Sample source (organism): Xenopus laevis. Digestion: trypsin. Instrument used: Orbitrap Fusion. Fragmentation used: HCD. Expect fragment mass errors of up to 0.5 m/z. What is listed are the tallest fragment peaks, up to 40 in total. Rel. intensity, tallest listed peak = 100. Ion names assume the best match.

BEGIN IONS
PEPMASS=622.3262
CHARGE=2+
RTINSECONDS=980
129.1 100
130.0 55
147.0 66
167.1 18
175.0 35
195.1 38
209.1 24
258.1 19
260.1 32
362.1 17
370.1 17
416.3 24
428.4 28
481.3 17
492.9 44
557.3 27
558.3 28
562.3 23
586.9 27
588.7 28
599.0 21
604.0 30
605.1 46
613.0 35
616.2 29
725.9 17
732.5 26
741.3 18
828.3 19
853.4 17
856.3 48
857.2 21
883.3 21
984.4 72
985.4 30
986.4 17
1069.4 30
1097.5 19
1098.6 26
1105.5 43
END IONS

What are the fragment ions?
147.0 is y1 +K, 260.1 is y2 +L, 616.2 is y5 +IDQ, 828.3 is y7 +PD, 741.3 is b6, 856.3 is b7 +D, 1097.5 is b9 +QL, 129.1 is y1-H2O, 370.1 is y3-H2O, 1069.4 is a9, 492.9 is y8^2 or b8^2, 984.4 is y8 or b8, 613.0 is precursor-H2O^2, 857.2 is b7 13C

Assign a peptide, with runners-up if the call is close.
MQRPDIDQLK, very strong

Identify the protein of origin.
Protein LSM14 homolog A-A (lsm14a-a, A0A8M2), residues 245 to 254; number of other genes with the same peptide: 1.